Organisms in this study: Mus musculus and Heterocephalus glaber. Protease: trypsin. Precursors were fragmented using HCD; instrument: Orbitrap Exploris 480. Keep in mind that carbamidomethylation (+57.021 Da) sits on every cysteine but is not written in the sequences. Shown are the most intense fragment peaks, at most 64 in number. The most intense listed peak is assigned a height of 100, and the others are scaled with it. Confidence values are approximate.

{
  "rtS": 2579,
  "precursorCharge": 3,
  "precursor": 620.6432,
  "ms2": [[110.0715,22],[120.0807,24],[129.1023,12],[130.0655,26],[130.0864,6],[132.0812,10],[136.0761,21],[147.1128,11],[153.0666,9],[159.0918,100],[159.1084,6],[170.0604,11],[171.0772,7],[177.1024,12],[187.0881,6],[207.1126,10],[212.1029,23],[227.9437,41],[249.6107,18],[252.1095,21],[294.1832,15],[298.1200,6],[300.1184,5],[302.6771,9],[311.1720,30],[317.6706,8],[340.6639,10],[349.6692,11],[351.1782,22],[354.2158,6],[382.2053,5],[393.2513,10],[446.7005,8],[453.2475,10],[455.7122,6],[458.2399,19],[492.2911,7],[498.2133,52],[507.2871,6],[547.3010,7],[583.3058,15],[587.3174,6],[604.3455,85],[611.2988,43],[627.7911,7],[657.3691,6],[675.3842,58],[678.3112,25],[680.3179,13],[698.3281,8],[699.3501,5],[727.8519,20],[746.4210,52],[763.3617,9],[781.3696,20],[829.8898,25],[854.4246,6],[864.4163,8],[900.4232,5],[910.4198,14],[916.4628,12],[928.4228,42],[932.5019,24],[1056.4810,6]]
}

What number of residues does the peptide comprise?
Residues: 16.

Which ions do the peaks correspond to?
147.11 = y1 +K, 294.18 = y2 +F, 393.25 = y3 +V, 604.35 = y5 +PN, 302.68 = y5 2+, 675.38 = y6 +A, 746.42 = y7 +A, 932.50 = y8 +W, 252.11 = b2 +HN, 351.18 = b3 +V, 498.21 = b4 +M[Oxidation], 249.61 = b4 2+, 611.30 = b5 +I, 698.33 = b6 +S, 349.67 = b6 2+, 928.42 = b8 +TE, 129.10 = y1-H2O, 130.09 = y1-NH3, 587.32 = y5-NH3, 458.24 = y8-NH3 2+, 547.30 = b5-CH4SO, 680.32 = b6-H2O, 340.66 = b6-H2O 2+, 781.37 = b7-H2O, 455.71 = b8-H2O 2+, 583.31 = a5, 900.42 = a8, 212.10 = internal PN, 311.17 = internal PNV, 110.07 = immonium H, 120.08 = immonium F, 159.09 = immonium W

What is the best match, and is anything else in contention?
1. HNVM[Oxidation]ISTEWAAPNVFK (confidence 99%)